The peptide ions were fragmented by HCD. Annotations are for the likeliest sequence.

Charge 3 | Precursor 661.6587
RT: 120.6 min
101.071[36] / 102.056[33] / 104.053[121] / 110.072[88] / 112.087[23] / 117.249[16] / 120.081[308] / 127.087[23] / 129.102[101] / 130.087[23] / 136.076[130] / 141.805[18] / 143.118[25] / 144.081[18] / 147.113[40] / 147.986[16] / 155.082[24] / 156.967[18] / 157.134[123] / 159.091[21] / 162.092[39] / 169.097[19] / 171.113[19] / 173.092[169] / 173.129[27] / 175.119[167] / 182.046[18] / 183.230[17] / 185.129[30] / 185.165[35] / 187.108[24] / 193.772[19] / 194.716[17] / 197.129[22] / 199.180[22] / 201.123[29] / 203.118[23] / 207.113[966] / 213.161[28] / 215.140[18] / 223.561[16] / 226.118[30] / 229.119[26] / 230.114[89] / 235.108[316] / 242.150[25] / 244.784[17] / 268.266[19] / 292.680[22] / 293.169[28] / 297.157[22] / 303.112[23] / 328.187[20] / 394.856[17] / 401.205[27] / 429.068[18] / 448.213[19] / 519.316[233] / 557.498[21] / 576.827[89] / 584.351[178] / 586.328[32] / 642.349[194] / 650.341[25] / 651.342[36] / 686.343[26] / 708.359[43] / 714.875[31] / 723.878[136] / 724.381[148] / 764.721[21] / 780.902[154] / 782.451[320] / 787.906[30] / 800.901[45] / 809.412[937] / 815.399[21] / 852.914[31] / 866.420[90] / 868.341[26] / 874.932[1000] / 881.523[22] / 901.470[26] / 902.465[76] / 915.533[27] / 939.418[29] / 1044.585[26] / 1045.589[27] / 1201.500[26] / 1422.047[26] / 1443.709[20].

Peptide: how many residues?
17 residues long.

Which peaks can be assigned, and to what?
874.932  y15^2
207.113  a2
809.412  y14^2
782.451  y7
235.108  b2
120.081  immonium F
519.316  y9^2
642.349  y11^2
584.351  y5
175.119  y1
780.902  y13^2
724.381  y12^2 M+1
723.878  y12^2
136.076  immonium Y
157.134  AI-CO internal
104.053  immonium M
866.420  y15-NH3^2
576.827  y10^2
800.901  y14-NH3^2
101.071  immonium Q
714.875  y12-H2O^2
226.118  PQ internal
185.129  AI internal
1201.500  b10
112.087  immonium R-NH3
303.112  MGN internal
297.157  PQA internal
881.523  y8
292.680  y5^2
197.129  VP internal

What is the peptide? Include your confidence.
1) SFMGNYMDRVPTPQAIR | confident

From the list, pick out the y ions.
y1, y5, y7, y8, y9, y10, y11, y12, y13, y14 and y15.

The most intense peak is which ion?
The identity of the m/z 874.932 peak is y15^2: the last 15 residues (MGNYMDRVPTPQAIR), charge 2+.